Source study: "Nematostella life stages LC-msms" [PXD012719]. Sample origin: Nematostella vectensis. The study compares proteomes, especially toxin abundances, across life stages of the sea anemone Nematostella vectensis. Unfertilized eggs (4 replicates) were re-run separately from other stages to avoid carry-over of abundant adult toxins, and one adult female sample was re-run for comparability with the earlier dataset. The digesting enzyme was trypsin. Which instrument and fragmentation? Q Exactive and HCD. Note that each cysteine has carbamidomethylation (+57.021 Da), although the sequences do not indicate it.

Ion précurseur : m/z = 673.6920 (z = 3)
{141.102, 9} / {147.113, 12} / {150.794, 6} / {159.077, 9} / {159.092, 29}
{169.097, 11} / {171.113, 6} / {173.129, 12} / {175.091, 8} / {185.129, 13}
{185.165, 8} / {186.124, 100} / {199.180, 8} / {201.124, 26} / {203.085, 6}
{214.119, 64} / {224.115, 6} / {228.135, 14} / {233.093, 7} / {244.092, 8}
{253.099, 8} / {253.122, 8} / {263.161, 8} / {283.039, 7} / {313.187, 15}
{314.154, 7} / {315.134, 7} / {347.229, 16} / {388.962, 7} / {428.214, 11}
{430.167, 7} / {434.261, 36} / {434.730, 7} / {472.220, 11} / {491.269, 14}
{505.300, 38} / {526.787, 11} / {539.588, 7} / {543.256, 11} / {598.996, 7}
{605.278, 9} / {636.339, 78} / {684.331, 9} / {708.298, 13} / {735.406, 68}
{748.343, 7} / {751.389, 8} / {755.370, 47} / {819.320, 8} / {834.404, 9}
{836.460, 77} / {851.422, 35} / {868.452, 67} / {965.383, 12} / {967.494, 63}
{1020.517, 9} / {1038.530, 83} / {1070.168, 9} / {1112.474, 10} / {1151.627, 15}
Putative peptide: NVVQNEALIAMTVMASTVK
Probability correct: 0.99
Chemical formula: C86H151N23O28S2 | Error: +0.1 ppm | Share of listed intensity explained: 75% | From protein: Uncharacterized protein (NEMVEDRAFT_v1g238452, A7RI49) | Protein positions: 480-498 | Organism: Nematostella vectensis | Measured neutral mass: 2018.054 Da | Order taken from the database: N1-V2, Q4-E6, T17-V18
Peak labels: 186.124 -> a2, 1038.530 -> y10, 636.339 -> y6, 836.460 -> y8, 735.406 -> y7, 868.452 -> b8, 214.119 -> b2, 967.494 -> y9, 755.370 -> b7, 505.300 -> y5, 434.261 -> y4, 851.422 -> b8-NH3, 201.124 -> internal TV, 347.229 -> y3, 313.187 -> b3, 228.135 -> internal VQ, 185.129 -> internal AL, 173.129 -> internal TV-CO, 147.113 -> y1, 428.214 -> internal NEAL, 1020.517 -> y10-H2O, 159.077 -> internal AS, 684.331 -> b6, 244.092 -> internal NE, 175.091 -> internal AM-CO, 233.093 -> internal MT, 203.085 -> internal AM